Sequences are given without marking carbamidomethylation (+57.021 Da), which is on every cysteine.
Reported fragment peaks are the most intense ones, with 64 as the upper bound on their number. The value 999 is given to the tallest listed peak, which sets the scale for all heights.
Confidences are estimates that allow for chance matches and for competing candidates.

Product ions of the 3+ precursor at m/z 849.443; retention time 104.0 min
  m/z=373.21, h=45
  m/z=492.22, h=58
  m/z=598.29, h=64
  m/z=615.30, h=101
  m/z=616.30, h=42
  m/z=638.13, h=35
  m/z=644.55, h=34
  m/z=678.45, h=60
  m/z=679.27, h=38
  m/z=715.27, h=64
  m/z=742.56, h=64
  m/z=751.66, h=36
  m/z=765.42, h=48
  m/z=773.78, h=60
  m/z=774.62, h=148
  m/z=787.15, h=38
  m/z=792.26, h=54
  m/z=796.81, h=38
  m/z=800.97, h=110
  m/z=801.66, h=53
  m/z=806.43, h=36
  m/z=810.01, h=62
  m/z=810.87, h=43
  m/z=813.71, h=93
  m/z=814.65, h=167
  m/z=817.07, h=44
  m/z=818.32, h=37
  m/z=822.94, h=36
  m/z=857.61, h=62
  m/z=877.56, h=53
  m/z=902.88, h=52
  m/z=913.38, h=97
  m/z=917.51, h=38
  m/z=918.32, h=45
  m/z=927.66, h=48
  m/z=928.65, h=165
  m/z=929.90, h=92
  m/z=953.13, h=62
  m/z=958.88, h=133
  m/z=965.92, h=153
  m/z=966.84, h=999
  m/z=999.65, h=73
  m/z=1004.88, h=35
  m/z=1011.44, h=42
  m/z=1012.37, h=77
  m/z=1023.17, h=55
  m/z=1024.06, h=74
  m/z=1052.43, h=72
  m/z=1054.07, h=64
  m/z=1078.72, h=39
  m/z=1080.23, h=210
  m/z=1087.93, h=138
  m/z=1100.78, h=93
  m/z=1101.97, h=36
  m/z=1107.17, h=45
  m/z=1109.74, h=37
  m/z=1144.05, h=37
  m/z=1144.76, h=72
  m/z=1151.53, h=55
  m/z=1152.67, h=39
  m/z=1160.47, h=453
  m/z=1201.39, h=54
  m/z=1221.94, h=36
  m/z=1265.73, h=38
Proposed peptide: VIVESHFDPATSYTAADVQAALLK (90%)
Modifications: none
Calculated monoisotopic mass: 2545.3064 Da
Intensity explained: 19%
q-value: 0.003
Protein: Agrin (AGRN, A0A8V0ZM18)
Protein positions: 1311-1334
Taxon: Gallus gallus
Residues the ladder does not order: V1-D8, P9-Y13, V18-A21, L22-K24
Identified fragments: {"742.56": "y7", "857.61": "y8", "928.65": "y9", "999.65": "y10", "1100.78": "y11", "927.66": "b8", "774.62": "b14++", "810.01": "b15++", "1087.93": "b21++", "1265.73": "b12-H2O", "800.97": "b15-H2O++", "1101.97": "y11 iso1"}

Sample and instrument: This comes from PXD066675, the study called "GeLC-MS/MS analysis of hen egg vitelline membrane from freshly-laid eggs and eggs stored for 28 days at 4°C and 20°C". The sample originates from Gallus gallus. Recorded for this sample: strain: Lohmann Tradition laying hens; material: egg vitelline membrane; time: 28 days storage; treatment: storage at 4 °C. Proteins were digested with trypsin. MS used: LTQ Orbitrap Velos. Fragment m/z values are accurate only to about 0.5.